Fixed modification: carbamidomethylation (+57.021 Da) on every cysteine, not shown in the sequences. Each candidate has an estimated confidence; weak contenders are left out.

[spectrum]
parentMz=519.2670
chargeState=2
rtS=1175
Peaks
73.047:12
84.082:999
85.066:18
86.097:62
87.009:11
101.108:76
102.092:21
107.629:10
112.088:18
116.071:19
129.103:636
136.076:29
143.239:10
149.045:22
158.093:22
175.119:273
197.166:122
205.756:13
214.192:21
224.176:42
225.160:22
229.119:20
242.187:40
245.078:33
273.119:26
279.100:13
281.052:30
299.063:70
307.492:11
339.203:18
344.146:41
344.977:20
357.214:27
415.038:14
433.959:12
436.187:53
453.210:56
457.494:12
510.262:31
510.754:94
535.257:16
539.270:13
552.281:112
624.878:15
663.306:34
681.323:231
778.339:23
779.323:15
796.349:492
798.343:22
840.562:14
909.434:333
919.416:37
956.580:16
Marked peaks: y1 at 175.119 | y3 at 453.210 | y4 at 552.281 | y5 at 681.323 | y6 at 796.349 | y7 at 909.434 | b2 at 242.187 | b3 at 357.214 | y1-17 at 158.093 | y2-17 at 273.119 | y3-17 at 436.187 | y4-17 at 535.257 | y5-18 at 663.306 | y6-18 at 778.339 | y6-17 at 779.323 | b2-18 at 224.176 | b2-17 at 225.160 | b3-18 at 339.203 | a1 at 101.108 | a2 at 214.192 | parent-18(2+) at 510.262 | parent-17(2+) at 510.754 | int. LD at 229.119 | int. DE at 245.078 | int. YD at 279.100 | int. DEV at 344.146 | immonium K-17 at 84.082 | immonium L/I at 86.097 | immonium R-17 at 112.088 | immonium Y at 136.076
Peptide call: KLDEVYDR (0.99)
Monoisotopic mass: 1036.5189 Da | Mass error: +0.5 ppm | Explained intensity: 74% | Stretches of unproven order: Y6-D7

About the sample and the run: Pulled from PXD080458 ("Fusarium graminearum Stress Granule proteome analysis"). The origin of the sample is Fusarium graminearum. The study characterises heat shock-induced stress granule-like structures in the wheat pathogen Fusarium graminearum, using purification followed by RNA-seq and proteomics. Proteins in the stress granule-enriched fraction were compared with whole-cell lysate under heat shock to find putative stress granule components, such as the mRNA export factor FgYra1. Protein cleavage by trypsin. Tandem mass spectra were obtained on Q Exactive.